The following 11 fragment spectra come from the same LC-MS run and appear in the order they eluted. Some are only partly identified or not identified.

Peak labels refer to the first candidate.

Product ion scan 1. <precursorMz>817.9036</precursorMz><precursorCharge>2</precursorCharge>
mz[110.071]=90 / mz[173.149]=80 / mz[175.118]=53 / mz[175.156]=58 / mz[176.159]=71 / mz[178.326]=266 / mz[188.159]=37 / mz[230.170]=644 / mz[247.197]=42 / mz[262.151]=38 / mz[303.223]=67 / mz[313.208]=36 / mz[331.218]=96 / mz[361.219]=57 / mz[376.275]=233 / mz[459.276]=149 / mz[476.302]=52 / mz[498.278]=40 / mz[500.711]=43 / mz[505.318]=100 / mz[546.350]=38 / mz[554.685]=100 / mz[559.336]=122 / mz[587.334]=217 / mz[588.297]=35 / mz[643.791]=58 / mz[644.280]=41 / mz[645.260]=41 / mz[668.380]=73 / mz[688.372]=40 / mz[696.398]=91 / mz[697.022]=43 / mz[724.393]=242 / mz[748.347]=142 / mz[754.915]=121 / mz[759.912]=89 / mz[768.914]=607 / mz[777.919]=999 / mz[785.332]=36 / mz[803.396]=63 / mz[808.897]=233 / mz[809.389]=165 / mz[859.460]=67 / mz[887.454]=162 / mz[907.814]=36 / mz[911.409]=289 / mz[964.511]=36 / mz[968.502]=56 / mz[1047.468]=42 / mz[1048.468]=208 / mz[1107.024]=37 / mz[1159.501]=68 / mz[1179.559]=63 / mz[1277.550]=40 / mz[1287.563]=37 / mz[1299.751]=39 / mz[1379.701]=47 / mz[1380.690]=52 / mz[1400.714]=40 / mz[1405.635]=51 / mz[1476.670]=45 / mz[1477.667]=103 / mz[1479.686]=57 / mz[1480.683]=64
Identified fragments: 376.275 [y1+] | 505.318 [y2+] | 748.347 [y3+] | 911.409 [y4+] | 1048.468 [y5+] | 331.218 [b1+] | 459.276 [b2+] | 587.334 [b3+] | 724.393 [b4+] | 887.454 [b5+] | 1159.501 [y6-NH3+] | 1287.563 [y7-NH3+] | 643.791 [y7-H2O++] | 644.280 [y7-NH3++] | 303.223 [a1+] | 559.336 [a3+] | 696.398 [a4+] | 859.460 [a5+] | 768.914 [p-H3PO4++] | 808.897 [p-H2O++] | 809.389 [p-NH3++] | 110.071 [immonium H] | 230.170 [tag ion]
Ranking:
- (tmt)-TQQHYY(ph)EK(tmt), 0.99
Mods: a TMT 6/10/11-plex tag on the N-terminus, phosphorylation on Y6 and a TMT 6/10/11-plex tag on K8 | Monoisotopic mass: 1633.7907 Da | Bond coverage: 7 of 7

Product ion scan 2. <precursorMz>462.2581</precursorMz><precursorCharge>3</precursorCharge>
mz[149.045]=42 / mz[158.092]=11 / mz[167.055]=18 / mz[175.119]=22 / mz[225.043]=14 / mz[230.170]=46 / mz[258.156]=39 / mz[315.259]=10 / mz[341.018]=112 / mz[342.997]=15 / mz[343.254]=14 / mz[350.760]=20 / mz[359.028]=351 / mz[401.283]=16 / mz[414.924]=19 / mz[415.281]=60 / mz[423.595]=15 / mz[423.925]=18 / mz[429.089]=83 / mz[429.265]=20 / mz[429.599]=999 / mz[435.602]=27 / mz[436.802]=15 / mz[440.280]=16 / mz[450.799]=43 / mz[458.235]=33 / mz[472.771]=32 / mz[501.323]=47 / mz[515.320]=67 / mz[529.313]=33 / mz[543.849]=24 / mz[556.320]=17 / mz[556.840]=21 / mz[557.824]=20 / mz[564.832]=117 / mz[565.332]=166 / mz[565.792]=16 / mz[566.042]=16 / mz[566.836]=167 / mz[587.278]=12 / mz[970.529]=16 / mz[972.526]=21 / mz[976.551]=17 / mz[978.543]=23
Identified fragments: 175.119 [y1+] | 343.254 [b1+] | 350.760 [b2++] | 415.281 [b3++] | 450.799 [b4++] | 515.320 [b5++] | 158.092 [y1-NH3+] | 258.156 [y2-H3PO4+] | 458.235 [y4-H3PO4+] | 587.278 [y5-H3PO4+] | 472.771 [y6-H3PO4++] | 556.840 [b6-H3PO4++] | 315.259 [a1+] | 429.599 [p-H3PO4+++] | 230.170 [tag ion]
Ranking:
- (tmt)-LK(tmt)EAET(ph)R, 0.99
Mods: a TMT 6/10/11-plex tag on the N-terminus, a TMT 6/10/11-plex tag on K2 and phosphorylation on T6 | Monoisotopic mass: 1383.7529 Da | Bond coverage: 6 of 6

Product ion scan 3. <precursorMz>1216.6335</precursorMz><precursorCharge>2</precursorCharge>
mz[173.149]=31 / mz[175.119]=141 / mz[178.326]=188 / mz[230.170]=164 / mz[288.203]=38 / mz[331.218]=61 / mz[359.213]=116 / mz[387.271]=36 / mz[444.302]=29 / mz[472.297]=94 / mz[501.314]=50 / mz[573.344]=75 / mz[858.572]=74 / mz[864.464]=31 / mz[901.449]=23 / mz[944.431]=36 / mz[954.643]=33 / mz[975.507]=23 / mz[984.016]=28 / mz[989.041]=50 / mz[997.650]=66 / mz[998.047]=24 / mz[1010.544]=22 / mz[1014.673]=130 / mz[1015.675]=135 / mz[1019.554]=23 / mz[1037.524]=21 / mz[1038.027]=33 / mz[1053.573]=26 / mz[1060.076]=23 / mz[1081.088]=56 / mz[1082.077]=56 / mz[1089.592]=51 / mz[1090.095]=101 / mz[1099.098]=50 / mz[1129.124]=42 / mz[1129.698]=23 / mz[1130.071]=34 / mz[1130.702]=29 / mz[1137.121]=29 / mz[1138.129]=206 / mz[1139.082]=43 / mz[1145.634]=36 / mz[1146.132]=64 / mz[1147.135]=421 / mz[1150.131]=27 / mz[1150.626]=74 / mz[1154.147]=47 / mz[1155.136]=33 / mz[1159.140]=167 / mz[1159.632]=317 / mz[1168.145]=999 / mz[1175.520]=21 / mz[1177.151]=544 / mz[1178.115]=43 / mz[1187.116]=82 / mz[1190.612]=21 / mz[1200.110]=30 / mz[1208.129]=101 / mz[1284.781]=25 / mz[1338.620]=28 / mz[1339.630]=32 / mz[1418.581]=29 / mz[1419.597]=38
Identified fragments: 175.119 [y1+] | 288.203 [y2+] | 387.271 [y3+] | 501.314 [y4+] | 858.572 [y5+] | 1014.673 [y6+] | 1129.698 [y7+] | 1037.524 [y14++] | 359.213 [b1+] | 472.297 [b2+] | 573.344 [b3+] | 944.431 [b5+] | 1418.581 [b9+] | 997.650 [y6-NH3+] | 331.218 [a1+] | 444.302 [a2+] | 1208.129 [p-NH3++] | 230.170 [tag ion] | 1015.675 [y6+ iso1] | 1038.027 [y14++ iso1] | 1130.702 [y7+ iso1]
Ranking:
- (tmt)-ELTY(ph)QTEEDRK(tmt)NVLR, 0.60
- (tmt)-ELTYQT(ph)EEDRK(tmt)NVLR, 0.35
The fragments leave the site open.

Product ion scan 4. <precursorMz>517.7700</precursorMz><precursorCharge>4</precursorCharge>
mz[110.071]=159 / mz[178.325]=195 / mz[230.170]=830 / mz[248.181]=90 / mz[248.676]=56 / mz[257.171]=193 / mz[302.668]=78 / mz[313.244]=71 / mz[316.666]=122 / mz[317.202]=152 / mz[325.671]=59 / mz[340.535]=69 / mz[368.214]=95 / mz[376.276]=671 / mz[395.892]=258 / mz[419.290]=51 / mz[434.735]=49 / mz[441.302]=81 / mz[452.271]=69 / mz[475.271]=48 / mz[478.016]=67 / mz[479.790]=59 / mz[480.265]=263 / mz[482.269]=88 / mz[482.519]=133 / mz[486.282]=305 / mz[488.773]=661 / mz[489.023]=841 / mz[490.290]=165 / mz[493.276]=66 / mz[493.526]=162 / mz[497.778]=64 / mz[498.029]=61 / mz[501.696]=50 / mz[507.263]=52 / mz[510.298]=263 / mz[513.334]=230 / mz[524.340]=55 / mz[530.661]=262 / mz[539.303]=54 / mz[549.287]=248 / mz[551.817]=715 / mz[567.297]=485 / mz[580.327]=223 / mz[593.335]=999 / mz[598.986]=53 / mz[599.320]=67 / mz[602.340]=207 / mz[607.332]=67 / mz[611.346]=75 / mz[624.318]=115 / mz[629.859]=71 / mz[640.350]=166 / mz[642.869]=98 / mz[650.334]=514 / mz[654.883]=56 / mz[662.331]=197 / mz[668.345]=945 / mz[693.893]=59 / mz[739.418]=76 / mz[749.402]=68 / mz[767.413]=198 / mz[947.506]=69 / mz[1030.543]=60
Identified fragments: 376.276 [y1+] | 513.334 [y2+] | 257.171 [y2++] | 662.331 [y3+] | 510.298 [y4++] | 340.535 [y4+++] | 317.202 [b1+] | 480.265 [b2+] | 567.297 [b3+] | 668.345 [b4+] | 767.413 [b5+] | 551.817 [y5-H3PO4++] | 602.340 [y6-H3PO4++] | 549.287 [b3-H2O+] | 650.334 [b4-H2O+] | 749.402 [b5-H2O+] | 654.883 [b8-H3PO4++] | 452.271 [a2+] | 539.303 [a3+] | 640.350 [a4+] | 739.418 [a5+] | 493.276 [p-H3PO4++++] | 507.263 [int K(tmt)C(mmts)] | 110.071 [immonium H] | 230.170 [tag ion]
Ranking:
- (tmt)-SYSTVTT(ph)K(tmt)C(mmts)HK(tmt), 0.98
Mods: a TMT 6/10/11-plex tag on the N-terminus, phosphorylation on T7, a TMT 6/10/11-plex tag on K8, methylthio (MMTS) blocking on C9 and a TMT 6/10/11-plex tag on K11 | Monoisotopic mass: 2067.0503 Da | Bond coverage: 9 of 10

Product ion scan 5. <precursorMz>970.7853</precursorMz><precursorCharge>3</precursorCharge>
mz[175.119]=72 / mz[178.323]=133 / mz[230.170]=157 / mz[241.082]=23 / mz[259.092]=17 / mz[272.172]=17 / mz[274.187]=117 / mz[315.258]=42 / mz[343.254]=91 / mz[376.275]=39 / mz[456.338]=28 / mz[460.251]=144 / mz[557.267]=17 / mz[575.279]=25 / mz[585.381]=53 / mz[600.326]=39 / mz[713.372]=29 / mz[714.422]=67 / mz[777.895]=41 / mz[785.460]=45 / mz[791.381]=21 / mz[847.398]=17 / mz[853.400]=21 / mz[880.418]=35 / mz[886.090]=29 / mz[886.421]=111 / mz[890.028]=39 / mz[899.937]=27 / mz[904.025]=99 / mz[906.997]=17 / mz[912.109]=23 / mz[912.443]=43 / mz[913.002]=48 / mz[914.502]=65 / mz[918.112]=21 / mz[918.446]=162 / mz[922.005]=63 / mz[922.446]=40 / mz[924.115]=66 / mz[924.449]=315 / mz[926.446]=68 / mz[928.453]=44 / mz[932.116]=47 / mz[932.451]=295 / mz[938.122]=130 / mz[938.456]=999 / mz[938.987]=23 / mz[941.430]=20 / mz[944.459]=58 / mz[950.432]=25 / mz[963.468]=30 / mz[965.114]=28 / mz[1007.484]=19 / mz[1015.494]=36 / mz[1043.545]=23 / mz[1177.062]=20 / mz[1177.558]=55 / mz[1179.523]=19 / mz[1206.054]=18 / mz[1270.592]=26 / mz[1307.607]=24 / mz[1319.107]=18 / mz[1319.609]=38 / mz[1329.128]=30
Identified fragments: 175.119 [y1+] | 274.187 [y2+] | 460.251 [y4+] | 575.279 [y5+] | 343.254 [b1+] | 456.338 [b2+] | 585.381 [b3+] | 714.422 [b4+] | 785.460 [b5+] | 914.502 [b6+] | 1043.545 [b7+] | 600.326 [b8++] | 713.372 [b10++] | 777.895 [b11++] | 963.468 [b15++] | 557.267 [y5-H2O+] | 1015.494 [y9-H3PO4+] | 1177.062 [b19-H3PO4++] | 315.258 [a1+] | 938.122 [p-H3PO4+++] | 965.114 [p-NH3+++] | 230.170 [tag ion] | 1177.558 [b19-H3PO4++ iso1]
Ranking:
- (tmt)-LLEEAEERPEEGGEQSS(ph)RDGEVR, 0.55
- (tmt)-LLEEAEERPEEGGEQS(ph)SRDGEVR, 0.45
The fragments leave the site open.

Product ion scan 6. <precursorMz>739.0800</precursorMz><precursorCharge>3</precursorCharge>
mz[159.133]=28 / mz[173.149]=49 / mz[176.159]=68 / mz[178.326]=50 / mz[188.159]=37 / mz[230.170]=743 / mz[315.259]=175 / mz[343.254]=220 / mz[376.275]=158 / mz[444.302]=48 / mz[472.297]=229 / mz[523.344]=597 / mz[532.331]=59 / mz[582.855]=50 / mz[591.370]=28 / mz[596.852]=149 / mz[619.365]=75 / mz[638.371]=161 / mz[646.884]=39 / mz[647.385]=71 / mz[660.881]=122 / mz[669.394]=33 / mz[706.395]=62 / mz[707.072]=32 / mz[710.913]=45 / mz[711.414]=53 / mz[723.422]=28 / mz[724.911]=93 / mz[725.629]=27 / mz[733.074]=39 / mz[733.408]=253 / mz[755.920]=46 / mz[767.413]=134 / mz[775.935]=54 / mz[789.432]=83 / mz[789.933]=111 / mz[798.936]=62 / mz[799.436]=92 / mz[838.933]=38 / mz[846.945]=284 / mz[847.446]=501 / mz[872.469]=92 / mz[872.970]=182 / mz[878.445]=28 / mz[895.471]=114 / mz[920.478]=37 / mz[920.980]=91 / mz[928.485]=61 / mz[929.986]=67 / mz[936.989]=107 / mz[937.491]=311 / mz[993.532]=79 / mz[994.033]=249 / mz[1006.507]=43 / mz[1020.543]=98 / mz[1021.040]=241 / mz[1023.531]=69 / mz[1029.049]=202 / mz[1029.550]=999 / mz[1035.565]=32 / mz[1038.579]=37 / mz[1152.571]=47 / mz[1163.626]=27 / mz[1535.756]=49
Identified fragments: 376.275 [y1+] | 523.344 [y2+] | 638.371 [y3+] | 767.413 [y4+] | 895.471 [y5+] | 1023.531 [y6+] | 1152.571 [y7+] | 798.936 [y9++] | 872.469 [y10++] | 936.989 [y11++] | 343.254 [b1+] | 472.297 [b2+] | 619.365 [b3+] | 706.395 [b4+] | 532.331 [b5++] | 596.852 [b6++] | 660.881 [b7++] | 724.911 [b8++] | 789.432 [b9++] | 846.945 [b10++] | 920.478 [b11++] | 878.445 [y5-NH3+] | 1006.507 [y6-NH3+] | 789.933 [y9-H2O++] | 928.485 [y11-NH3++] | 315.259 [a1+] | 444.302 [a2+] | 591.370 [a3+] | 733.074 [p-H2O+++] | 733.408 [p-NH3+++] | 230.170 [tag ion] | 799.436 [y9++ iso1] | 847.446 [b10++ iso1] | 872.970 [y10++ iso1]
Ranking:
- (tmt)-IEFSK(tmt)EQQEDFK(tmt), 0.99
Mods: a TMT 6/10/11-plex tag on the N-terminus, a TMT 6/10/11-plex tag on K5 and a TMT 6/10/11-plex tag on K12 | Monoisotopic mass: 2214.2141 Da | Bond coverage: 11 of 11

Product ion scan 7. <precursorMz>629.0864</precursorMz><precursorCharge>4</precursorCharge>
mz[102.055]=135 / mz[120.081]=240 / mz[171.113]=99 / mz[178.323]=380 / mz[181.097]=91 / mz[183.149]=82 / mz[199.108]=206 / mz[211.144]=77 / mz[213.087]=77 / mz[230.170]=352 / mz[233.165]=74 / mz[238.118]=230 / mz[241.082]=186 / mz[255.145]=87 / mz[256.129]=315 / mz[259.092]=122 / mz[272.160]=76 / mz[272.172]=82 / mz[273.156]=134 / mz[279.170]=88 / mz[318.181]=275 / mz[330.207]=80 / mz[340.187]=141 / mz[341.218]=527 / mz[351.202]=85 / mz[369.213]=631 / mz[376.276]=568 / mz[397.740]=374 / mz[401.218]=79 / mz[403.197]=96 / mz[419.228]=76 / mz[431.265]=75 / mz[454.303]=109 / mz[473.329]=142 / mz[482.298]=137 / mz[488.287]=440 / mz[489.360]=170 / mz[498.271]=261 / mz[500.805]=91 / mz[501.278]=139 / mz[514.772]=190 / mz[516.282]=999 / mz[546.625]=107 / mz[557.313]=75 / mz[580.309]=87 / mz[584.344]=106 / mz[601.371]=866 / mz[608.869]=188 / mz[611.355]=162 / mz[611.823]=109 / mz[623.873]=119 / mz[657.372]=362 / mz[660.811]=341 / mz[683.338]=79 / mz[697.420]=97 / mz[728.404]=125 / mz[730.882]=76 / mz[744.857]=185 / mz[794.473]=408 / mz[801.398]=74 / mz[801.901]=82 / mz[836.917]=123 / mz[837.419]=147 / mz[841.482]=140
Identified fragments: 272.172 [y2+] | 501.278 [y5+] | 657.372 [y7+] | 728.404 [y8+] | 841.482 [y9+] | 660.811 [b10++] | 744.857 [b12++] | 801.398 [b13++] | 836.917 [b14++] | 255.145 [y2-NH3+] | 611.823 [b10-H3PO4++] | 102.055 [immonium E] | 230.170 [tag ion] | 801.901 [b13++ iso1] | 837.419 [b14++ iso1]
Ranking:
- (tmt)-GRDAGLS(ph)PEQPALALAGVAASPR, 0.90
Mods: a TMT 6/10/11-plex tag on the N-terminus and phosphorylation on S7 | Monoisotopic mass: 2512.3002 Da | Bond coverage: 8 of 22

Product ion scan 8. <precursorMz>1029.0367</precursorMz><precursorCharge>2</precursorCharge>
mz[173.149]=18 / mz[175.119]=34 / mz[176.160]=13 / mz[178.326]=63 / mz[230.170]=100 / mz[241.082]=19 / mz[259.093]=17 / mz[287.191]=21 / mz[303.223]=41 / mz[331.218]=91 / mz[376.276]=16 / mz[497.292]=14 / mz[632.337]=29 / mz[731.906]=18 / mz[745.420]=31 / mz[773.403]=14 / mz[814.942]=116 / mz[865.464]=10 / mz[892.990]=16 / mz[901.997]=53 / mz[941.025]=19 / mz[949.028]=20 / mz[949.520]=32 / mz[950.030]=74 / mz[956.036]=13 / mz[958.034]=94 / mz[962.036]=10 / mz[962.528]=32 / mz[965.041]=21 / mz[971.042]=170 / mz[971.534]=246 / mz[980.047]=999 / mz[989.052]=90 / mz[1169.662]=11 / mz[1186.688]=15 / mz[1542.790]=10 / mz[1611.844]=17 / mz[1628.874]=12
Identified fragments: 175.119 [y1+] | 632.337 [y6+] | 745.420 [y7+] | 1186.688 [y11+] | 731.906 [y13++] | 331.218 [b1+] | 1169.662 [y11-NH3+] | 1628.874 [y15-H3PO4+] | 814.942 [y15-H3PO4++] | 497.292 [b3-H3PO4+] | 773.403 [b5-H3PO4+] | 892.990 [b15-H3PO4++] | 303.223 [a1+] | 980.047 [p-H3PO4++] | 230.170 [tag ion]
Ranking:
- (tmt)-TPS(ph)FETALRLPSSSVR, 0.90
Mods: a TMT 6/10/11-plex tag on the N-terminus and phosphorylation on S3 | Monoisotopic mass: 2056.0557 Da | Bond coverage: 6 of 15

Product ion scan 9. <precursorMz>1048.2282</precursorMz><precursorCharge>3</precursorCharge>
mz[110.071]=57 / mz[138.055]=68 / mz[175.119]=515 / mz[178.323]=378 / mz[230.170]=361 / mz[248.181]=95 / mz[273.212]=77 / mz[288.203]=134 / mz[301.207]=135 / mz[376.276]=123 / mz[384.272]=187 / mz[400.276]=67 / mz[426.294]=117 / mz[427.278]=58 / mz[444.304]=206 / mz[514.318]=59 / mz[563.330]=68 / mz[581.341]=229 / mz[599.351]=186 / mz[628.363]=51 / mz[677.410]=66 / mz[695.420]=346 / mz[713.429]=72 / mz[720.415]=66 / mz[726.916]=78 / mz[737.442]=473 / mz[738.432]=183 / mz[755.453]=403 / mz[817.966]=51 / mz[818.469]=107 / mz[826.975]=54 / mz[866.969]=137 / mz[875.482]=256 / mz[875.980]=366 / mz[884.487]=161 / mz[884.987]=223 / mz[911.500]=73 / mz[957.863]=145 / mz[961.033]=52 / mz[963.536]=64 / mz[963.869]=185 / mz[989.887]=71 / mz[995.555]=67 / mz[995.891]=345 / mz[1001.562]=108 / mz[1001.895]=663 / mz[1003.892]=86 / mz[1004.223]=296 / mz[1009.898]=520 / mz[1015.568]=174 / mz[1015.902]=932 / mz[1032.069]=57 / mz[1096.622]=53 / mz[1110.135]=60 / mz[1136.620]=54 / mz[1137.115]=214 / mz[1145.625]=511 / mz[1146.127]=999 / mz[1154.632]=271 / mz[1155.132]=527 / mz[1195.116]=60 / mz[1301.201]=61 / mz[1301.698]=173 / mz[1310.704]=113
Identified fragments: 175.119 [y1+] | 444.304 [y3+] | 755.453 [y6+] | 301.207 [b1+] | 400.276 [b2+] | 514.318 [b3+] | 628.363 [b4+] | 726.916 [b12++] | 426.294 [y3-H2O+] | 427.278 [y3-NH3+] | 737.442 [y6-H2O+] | 738.432 [y6-NH3+] | 817.966 [b14-H3PO4++] | 875.482 [b15-H3PO4++] | 1145.625 [b21-H3PO4++] | 1301.201 [b24-H3PO4++] | 273.212 [a1+] | 1015.568 [p-H3PO4+++] | 581.341 [int PVDLR] | 230.170 [tag ion] | 875.980 [b15-H3PO4++ iso1] | 1146.127 [b21-H3PO4++ iso1] | 1301.698 [b24-H3PO4++ iso1]
Ranking:
- (tmt)-AVNNAGISRPSRIS(ph)DAVAALDPVDLRR, 0.50
- (tmt)-AVNNAGIS(ph)RPSRISDAVAALDPVDLRR, 0.30
- (tmt)-AVNNAGISRPS(ph)RISDAVAALDPVDLRR, 0.05
The fragments leave the site open.

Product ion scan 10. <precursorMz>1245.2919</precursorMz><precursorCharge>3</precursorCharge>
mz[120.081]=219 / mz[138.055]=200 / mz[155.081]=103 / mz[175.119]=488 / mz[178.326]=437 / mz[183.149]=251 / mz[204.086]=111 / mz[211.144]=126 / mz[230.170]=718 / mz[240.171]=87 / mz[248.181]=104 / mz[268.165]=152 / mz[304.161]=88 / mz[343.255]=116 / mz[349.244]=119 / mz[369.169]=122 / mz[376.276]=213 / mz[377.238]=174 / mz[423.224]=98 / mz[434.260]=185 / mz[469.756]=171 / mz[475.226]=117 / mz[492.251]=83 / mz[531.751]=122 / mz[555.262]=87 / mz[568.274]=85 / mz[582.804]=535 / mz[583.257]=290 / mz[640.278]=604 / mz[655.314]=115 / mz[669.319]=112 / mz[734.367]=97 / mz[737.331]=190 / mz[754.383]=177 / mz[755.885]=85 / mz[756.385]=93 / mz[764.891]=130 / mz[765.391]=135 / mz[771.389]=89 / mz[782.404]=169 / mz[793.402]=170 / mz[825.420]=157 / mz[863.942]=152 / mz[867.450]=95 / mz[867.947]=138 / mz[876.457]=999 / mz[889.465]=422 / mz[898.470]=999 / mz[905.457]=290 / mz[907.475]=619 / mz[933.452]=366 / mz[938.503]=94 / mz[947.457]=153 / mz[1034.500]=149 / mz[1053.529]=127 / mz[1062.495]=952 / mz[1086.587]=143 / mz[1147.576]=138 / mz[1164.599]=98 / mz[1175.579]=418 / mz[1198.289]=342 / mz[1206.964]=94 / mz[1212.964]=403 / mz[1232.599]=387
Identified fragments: 175.119 [y1+] | 304.161 [y2+] | 568.274 [y4+] | 669.319 [y5+] | 782.404 [y6+] | 938.503 [y7+] | 469.756 [y7++] | 1164.599 [y9+] | 582.804 [y9++] | 947.457 [y16++] | 377.238 [b1+] | 434.260 [b2+] | 583.257 [b3+] | 640.278 [b4+] | 737.331 [b5+] | 933.452 [b7+] | 1062.495 [b8+] | 1175.579 [b9+] | 1232.599 [b10+] | 1147.576 [y9-NH3+] | 764.891 [y13-H3PO4++] | 793.402 [y14-H3PO4++] | 898.470 [y16-H3PO4++] | 349.244 [a1+] | 555.262 [a3+] | 905.457 [a7+] | 1034.500 [a8+] | 155.081 [int GP] | 183.149 [int PI-CO] | 211.144 [int PI] | 268.165 [int IGP] | 423.224 [int PPVE] | 120.081 [immonium F] | 230.170 [tag ion] | 765.391 [y13-H3PO4++ iso1]
Ranking:
- (tmt)-FGC(mmts)GPPVEIGPILAVDPLGPPTS(ph)PERLTYTER, 0.95
Mods: a TMT 6/10/11-plex tag on the N-terminus, methylthio (MMTS) blocking on C3 and phosphorylation on S23 | Monoisotopic mass: 3732.8499 Da | Bond coverage: 17 of 31

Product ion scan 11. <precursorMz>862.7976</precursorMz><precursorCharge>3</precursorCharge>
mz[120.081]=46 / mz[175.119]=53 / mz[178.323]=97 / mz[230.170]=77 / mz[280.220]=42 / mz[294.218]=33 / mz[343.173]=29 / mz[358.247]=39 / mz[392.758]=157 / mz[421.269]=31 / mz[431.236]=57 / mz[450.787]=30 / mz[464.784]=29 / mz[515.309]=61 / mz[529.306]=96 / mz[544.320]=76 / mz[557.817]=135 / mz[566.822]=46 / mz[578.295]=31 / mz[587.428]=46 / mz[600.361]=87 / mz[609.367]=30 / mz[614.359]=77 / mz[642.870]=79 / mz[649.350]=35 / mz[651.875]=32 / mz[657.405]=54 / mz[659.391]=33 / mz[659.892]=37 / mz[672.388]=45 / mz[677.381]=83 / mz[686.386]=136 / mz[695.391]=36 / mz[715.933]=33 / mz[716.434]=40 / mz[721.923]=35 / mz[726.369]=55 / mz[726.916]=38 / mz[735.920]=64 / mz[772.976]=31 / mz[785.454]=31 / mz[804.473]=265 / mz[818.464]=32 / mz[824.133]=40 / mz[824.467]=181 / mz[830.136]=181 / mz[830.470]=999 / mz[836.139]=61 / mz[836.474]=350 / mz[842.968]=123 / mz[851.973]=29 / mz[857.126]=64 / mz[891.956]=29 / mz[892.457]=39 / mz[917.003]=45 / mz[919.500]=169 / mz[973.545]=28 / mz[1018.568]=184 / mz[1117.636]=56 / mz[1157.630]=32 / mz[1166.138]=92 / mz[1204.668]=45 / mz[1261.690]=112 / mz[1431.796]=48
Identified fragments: 175.119 [y1+] | 431.236 [y4+] | 544.320 [y5+] | 657.405 [y6+] | 804.473 [y7+] | 919.500 [y8+] | 1018.568 [y9+] | 1117.636 [y10+] | 1204.668 [y11+] | 1261.690 [y12+] | 1431.796 [y14+] | 587.428 [b1+] | 294.218 [b1++] | 358.247 [b2++] | 578.295 [b6++] | 891.956 [b13++] | 343.173 [y3-NH3+] | 392.758 [b3-H3PO4++] | 421.269 [b4-H3PO4++] | 464.784 [b5-H3PO4++] | 529.306 [b6-H3PO4++] | 557.817 [b7-H3PO4++] | 614.359 [b8-H3PO4++] | 642.870 [b9-H3PO4++] | 686.386 [b10-H3PO4++] | 726.369 [b10-H2O++] | 735.920 [b11-H3PO4++] | 785.454 [b12-H3PO4++] | 842.968 [b13-H3PO4++] | 830.136 [p-H3PO4+++] | 857.126 [p-NH3+++] | 120.081 [immonium F] | 230.170 [tag ion] | 892.457 [b13++ iso1]
Ranking:
- (tmt)-K(tmt)QS(ph)GSEGLGSVVDFLLANAR, 0.98
Mods: a TMT 6/10/11-plex tag on the N-terminus, a TMT 6/10/11-plex tag on K1 and phosphorylation on S3 | Monoisotopic mass: 2585.3620 Da | Bond coverage: 13 of 19

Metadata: Source organism: Mus musculus. Recorded for this sample: strain: C57BL/6J; material: quadriceps muscle; extract: TiO2 phosphopeptide enrichment (acetyl-lysine flow-through); sex: male; mixed groups: young, aged, aged + Corylin, pooled reference. The proteins had been digested by trypsin. Instrument for these spectra: Orbitrap Fusion Lumos.